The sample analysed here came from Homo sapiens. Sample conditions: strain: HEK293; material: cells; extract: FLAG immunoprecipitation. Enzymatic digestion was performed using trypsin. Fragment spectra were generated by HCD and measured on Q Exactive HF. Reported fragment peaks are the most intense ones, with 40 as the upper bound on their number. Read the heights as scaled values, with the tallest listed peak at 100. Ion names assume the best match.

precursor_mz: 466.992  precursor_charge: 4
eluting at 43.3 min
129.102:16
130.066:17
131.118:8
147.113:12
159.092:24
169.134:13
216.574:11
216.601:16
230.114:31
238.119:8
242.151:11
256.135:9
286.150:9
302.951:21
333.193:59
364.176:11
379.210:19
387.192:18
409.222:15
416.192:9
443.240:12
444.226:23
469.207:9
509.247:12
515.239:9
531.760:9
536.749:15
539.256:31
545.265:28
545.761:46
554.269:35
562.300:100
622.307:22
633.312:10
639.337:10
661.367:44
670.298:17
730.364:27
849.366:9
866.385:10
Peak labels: y1-H2O = 129.102 | y1 = 147.113 | Imm-W = 159.092 | int(TQ) = 230.114 | b2 = 242.151 | y2 = 333.193 | b3 = 379.210 | int(TQW) = 416.192 | y3-H2O = 443.240 | y3-NH3 = 444.226 | b10-NH3^2 = 545.761 | b10^2 = 554.269 | y4 = 562.300 | b5 = 622.307 | y5 = 661.367
Ranking:
  IQHGWKEGNGPVTQWK [0.99]
Modifications: none | Share of listed intensity explained: 57% | Backbone bonds with an ion: 8 of 15 | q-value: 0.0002 | From protein: Spindlin-1 (SPIN1, Q9Y657) | Protein positions: 58-73 | Residues whose order the peaks leave open: I1-Q2, G4-W5, K6-G10, T13-Q14